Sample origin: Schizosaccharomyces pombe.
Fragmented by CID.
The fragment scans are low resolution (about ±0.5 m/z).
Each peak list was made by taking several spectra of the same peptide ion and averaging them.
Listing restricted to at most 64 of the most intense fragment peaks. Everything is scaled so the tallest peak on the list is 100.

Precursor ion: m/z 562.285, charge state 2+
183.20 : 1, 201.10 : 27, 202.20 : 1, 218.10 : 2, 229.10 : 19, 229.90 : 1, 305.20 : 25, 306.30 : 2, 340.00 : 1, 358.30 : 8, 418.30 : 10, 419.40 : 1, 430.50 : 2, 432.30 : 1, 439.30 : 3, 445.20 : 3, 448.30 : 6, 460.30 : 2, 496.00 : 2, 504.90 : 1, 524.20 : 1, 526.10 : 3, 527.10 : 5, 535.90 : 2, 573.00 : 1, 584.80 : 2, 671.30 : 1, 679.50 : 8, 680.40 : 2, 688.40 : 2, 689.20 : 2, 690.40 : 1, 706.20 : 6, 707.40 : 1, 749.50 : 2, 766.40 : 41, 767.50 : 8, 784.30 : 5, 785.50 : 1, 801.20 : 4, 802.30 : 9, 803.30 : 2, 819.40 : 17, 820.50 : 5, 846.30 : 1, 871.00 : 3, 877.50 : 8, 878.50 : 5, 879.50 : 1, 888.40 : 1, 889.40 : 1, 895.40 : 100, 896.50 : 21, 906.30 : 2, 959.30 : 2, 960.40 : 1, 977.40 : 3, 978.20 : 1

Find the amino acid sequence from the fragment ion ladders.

Converting the precursor at m/z 562.285 (2+) to neutral mass gives 1122.555 Da.

The y series is read from the C-terminus and starts from water plus a proton (19.018):
y? 305.20: +286.18 = a gap (residues unknown)
y? 418.30: +113.10 = L/I
y? 679.50: +261.20 = tentatively F + N, or M(+15.99) + N, order unknown
y? 766.40: +86.90 = S
y? 895.40: +129.00 = E
From: last y ion; to: whole peptide (MH+); difference: 228.16 = tentatively D + L/I, or E + V, or M + P, or N + N, order unknown

b series, N-terminal end first, starting from the mass of a proton (1.007):
b2 229.10: +228.09 = tentatively D + L/I, or E + V, or M + P, or N + N, order unknown
b3 358.30: +129.20 = E
b4 445.20: +86.90 = S
b6 706.20: +261.00 = tentatively F + N, or M(+15.99) + N, order unknown
b7 819.40: +113.20 = L/I
b8 906.30: +86.90 = S
b9 977.40: +71.10 = A
From the end of the b ladder to the whole peptide (MH+, less water): 128.15 = K/Q

From these steps alone: [228.09]ES[261.00]LSA(K/Q). Any L could be I.

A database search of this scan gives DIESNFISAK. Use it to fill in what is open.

The gap of 228.09 is DI, calculated 228.111.
The gap of 261.00 is NF, calculated 261.111.
Whole peptide: calculated 1122.556 Da, measured 1122.555.

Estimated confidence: 0.99
Fragment ions: y3 = 305.20 | y4 = 418.30 | y6 = 679.50 | y7 = 766.40 | y8 = 895.40 | y8++ = 448.30 | b2 = 229.10 | b3 = 358.30 | b4 = 445.20 | b6 = 706.20 | b7 = 819.40 | b8 = 906.30 | b9 = 977.40 | y8-H2O = 877.50 | y8-H2O++ = 439.30 | b6-NH3 = 689.20 | b7-NH3 = 802.30 | a2 or y2-NH3 = 201.10 | y4 13C = 419.40 | y6 13C = 680.40 | y7 13C = 767.50 | b7-NH3 13C = 803.30 | b7 13C = 820.50 | y8 13C = 896.50